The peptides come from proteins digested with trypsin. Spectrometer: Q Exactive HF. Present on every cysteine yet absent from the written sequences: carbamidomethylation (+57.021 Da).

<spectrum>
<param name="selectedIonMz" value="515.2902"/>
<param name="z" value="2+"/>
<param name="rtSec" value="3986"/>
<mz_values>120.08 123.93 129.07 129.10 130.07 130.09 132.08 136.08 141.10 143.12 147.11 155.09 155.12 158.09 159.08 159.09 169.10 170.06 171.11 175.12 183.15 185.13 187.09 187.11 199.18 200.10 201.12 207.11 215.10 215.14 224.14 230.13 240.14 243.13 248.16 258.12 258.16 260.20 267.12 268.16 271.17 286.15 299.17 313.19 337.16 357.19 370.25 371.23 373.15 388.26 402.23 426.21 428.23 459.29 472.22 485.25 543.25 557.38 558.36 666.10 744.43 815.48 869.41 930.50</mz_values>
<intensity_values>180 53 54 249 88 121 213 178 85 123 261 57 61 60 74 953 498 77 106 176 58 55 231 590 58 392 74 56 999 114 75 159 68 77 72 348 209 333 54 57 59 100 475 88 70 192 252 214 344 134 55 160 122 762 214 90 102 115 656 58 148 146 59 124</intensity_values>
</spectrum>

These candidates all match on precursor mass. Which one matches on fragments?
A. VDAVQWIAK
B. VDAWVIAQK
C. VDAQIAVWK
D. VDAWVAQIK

Candidate D.

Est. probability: 0.99
What each peak is: 129.10 is y1-H2O | 130.09 is y1-NH3 | 143.12 is internal-VA-CO | 147.11 is y1 | 159.09 is W immonium | 171.11 is internal-VA | 187.11 is a2 | 200.10 is internal-AQ | 215.10 is b2 | 230.13 is internal-AW-CO | 258.12 is internal-AW | 260.20 is y2 | 271.17 is y5-NH3++ | 299.17 is internal-VAQ | 313.19 is internal-AQI | 357.19 is internal-AWV | 370.25 is y3-H2O | 371.23 is y3-NH3 | 373.15 is internal-DAW | 388.26 is y3 | 428.23 is internal-AWVA | 459.29 is y4 | 472.22 is b4 | 485.25 is internal-WVAQ | 558.36 is y5 | 744.43 is y6 | 815.48 is y7 | 930.50 is y8